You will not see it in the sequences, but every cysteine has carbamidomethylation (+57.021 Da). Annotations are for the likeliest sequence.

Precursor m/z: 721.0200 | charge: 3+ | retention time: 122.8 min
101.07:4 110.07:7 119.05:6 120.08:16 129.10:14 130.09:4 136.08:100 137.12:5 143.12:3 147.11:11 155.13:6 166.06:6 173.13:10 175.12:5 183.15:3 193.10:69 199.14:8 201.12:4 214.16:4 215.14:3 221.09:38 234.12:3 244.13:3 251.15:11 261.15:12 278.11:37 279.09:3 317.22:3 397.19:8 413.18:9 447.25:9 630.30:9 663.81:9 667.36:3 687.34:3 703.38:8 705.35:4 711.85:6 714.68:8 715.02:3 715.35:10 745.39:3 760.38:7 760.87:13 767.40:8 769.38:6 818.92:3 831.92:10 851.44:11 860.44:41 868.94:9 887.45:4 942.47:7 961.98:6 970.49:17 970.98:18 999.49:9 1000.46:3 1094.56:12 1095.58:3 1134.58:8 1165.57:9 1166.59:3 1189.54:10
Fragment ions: 136.08 (imm Y) | 193.10 (a2) | 860.44 (y15-17^2) | 221.09 (b2) | 278.11 (b3) | 970.98 (y17^2) | 120.08 (imm F) | 129.10 (y1-18) | 261.15 (y2) | 147.11 (y1) | 173.13 (internal TV-28) | 715.35 (prec-17^3) | 999.49 (y18^2) | 447.25 (y4) | 868.94 (y15^2) | 942.47 (y16^2) | 760.38 (y13-17^2) | 961.98 (y17-18^2) | 101.07 (imm Q) | 201.12 (internal TV) | 130.09 (y1-17) | 715.02 (prec-18^3) | 244.13 (y2-17)
Peptide: YGGFTVQ(deam)NEANKYQISVNK [long shot]; alternatively YGGFTVQN(deam)EANKYQISVNK [long shot]; alternatively YGGFTVQNEAN(deam)KYQISVNK [long shot]
Source protein: Fibrinogen beta chain (FGB, P02675); Residues: 356-374; Organism: Homo sapiens; Measured neutral mass: 2160.038 Da

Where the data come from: Origin (species): Homo sapiens. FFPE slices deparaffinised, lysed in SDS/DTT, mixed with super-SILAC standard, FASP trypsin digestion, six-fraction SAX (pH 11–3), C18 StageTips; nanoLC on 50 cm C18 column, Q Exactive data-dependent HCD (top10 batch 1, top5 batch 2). Sample details: material: formalin-fixed paraffin-embedded tumor tissue; clinical group: diffuse large B-cell lymphoma; mixed: patient tumor and super-SILAC cell line standard; extract: tryptic peptides, strong anion exchange fractionation. Peptides were fragmented with HCD.